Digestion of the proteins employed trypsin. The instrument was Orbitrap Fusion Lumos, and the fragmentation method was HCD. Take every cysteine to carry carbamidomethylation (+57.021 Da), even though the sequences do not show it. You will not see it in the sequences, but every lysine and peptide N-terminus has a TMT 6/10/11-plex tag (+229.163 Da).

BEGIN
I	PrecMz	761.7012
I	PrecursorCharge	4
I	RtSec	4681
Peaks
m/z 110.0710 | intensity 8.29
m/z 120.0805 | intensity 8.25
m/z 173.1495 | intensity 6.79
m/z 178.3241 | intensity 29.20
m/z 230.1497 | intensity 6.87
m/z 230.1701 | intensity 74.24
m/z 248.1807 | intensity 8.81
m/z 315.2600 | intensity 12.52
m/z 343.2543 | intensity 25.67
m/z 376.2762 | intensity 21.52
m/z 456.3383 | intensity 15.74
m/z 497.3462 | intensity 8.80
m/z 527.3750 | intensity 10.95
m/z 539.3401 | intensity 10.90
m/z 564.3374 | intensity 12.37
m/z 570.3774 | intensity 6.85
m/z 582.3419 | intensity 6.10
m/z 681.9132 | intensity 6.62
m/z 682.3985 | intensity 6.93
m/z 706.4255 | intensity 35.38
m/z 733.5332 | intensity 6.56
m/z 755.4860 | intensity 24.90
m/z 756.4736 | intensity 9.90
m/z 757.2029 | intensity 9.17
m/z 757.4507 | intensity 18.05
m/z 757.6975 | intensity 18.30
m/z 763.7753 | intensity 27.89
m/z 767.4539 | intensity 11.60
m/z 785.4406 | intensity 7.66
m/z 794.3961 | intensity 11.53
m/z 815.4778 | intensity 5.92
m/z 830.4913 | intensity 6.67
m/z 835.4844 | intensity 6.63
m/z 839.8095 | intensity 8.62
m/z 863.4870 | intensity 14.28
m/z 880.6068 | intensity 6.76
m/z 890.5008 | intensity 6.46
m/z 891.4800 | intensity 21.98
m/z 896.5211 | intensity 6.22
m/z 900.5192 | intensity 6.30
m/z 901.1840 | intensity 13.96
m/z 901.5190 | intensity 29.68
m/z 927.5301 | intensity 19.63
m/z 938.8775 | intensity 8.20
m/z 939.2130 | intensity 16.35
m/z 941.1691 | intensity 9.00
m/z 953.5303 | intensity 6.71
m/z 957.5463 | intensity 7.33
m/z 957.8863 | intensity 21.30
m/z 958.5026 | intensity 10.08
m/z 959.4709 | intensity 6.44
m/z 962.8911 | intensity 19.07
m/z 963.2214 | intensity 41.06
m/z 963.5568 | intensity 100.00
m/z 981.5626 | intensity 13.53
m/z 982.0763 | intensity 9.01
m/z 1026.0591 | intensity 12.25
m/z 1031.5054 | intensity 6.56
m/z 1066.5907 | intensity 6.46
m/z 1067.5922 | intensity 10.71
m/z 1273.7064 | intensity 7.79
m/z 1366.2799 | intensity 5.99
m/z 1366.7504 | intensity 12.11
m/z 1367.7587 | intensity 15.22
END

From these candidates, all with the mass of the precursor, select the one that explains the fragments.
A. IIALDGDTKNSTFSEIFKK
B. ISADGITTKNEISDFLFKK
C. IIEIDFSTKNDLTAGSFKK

Answer: A
Count of matched b and y ions: 15 for A, 7 for B and 7 for C.

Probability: 99%
Fragment ions:
intact tag: 230.1701
y12+++: 706.4255
y18+++ isotope: 901.5190
y14+++: 763.7753
b1+: 343.2543
b5+: 755.4860
y1+: 376.2762
b7+: 927.5301
parent-NH3++++ isotope: 757.6975
parent-NH3++++: 757.4507
b2+: 456.3383
y17+++: 863.4870
y18+++: 901.1840
a1+: 315.2600
b15++: 1026.0591
b3+: 527.3750
parent-H2O++++: 757.2029
y4++: 497.3462
y16+++: 839.8095
immonium F: 120.0805
b11-NH3++: 785.4406
y3+: 880.6068
b12-H2O++: 835.4844
y2+: 733.5332